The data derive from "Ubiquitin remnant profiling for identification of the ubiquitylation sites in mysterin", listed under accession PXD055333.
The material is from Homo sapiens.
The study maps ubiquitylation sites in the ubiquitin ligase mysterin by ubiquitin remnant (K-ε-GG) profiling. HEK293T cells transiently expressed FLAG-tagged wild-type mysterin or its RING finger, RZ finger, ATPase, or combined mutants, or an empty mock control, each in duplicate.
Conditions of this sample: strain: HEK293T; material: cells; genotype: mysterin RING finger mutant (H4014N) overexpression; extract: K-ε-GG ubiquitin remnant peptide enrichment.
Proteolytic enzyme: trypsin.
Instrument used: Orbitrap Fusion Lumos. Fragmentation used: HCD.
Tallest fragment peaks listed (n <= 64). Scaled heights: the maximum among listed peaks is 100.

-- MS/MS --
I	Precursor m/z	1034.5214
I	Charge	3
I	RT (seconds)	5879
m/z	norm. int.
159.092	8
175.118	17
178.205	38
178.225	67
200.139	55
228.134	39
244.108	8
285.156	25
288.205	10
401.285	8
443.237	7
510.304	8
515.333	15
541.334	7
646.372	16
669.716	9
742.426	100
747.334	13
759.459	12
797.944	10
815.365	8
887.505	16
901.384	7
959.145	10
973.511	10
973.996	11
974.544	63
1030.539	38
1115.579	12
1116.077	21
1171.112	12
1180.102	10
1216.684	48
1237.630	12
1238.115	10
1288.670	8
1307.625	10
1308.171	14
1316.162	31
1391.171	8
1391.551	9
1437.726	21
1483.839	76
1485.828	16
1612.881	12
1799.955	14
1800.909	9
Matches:
  NIGWGTDQGIGGFGEEPGIK(gg)SQLMNLIR, probability 0.99
PTMs: a diglycine remnant of ubiquitin on K20
Theoretical neutral mass: 3100.5400 Da
Mass error: +0.8 ppm
Explained intensity: 71%
Bonds covered: 17 of 27
Order not fixed by the main ion series: N1-I2, G5-Q8, G9-I10, F13-E15, P17-I19
Interpreted peaks: 159.092 imm W, 175.118 y(1), 200.139 a(2), 228.134 b(2), 244.108 int. GW, 285.156 b(3), 288.205 y(2), 401.285 y(3), 510.304 int. PGIK(gg), 515.333 y(4), 646.372 y(5), 742.426 y(12) 2+, 759.459 y(6), 797.944 y(13)-H2O 2+, 887.505 y(7), 973.511 y(16) 2+, 974.544 y(8), 1030.539 y(18) 2+, 1115.579 y(20) 2+, 1116.077 y(20) 2+ 13C, 1171.112 y(21)-NH3 2+, 1216.684 y(9), 1307.625 y(24)-NH3 2+, 1316.162 y(24) 2+, 1437.726 y(26) 2+, 1483.839 y(12), 1612.881 y(13)